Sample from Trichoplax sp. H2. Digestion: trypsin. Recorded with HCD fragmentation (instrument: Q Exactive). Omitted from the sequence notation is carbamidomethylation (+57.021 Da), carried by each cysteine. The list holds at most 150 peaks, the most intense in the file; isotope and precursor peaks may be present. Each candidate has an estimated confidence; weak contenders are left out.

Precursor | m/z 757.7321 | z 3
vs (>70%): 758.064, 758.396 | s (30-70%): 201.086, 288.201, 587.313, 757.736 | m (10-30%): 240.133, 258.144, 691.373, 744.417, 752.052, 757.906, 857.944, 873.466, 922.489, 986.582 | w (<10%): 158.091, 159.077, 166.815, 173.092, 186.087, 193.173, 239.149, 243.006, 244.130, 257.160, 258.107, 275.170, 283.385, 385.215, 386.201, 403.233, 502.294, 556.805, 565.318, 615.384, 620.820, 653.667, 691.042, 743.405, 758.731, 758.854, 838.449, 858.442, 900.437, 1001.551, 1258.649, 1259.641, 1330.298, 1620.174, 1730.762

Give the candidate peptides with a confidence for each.
AELDKANTGIEQKEELVQQK
How sure: very high, 99%
Alternatives: none

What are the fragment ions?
{"201.086": "b2", "873.466": "y7", "857.944": "y15^2", "258.144": "y2-17", "744.417": "y6", "752.052": "p-17^3", "158.091": "int. AN-28", "173.092": "a2", "386.201": "y3-17", "858.442": "y15^2 iso1", "615.384": "y5", "900.437": "b9", "275.170": "y2", "385.215": "y3-18", "1258.649": "y10", "556.805": "y9-17^2", "403.233": "y3", "620.820": "y10-18^2", "244.130": "int. DK", "257.160": "y2-18", "502.294": "y4", "565.318": "y9^2", "1001.551": "y8", "258.107": "int. EQ", "159.077": "int. TG", "186.087": "int. AN"}

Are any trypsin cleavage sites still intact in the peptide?
The sequence shows 2: after K5 and K13.

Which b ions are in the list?
b2 and b9.

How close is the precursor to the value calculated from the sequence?
Expected m/z 757.7324; deviation -0.4 ppm.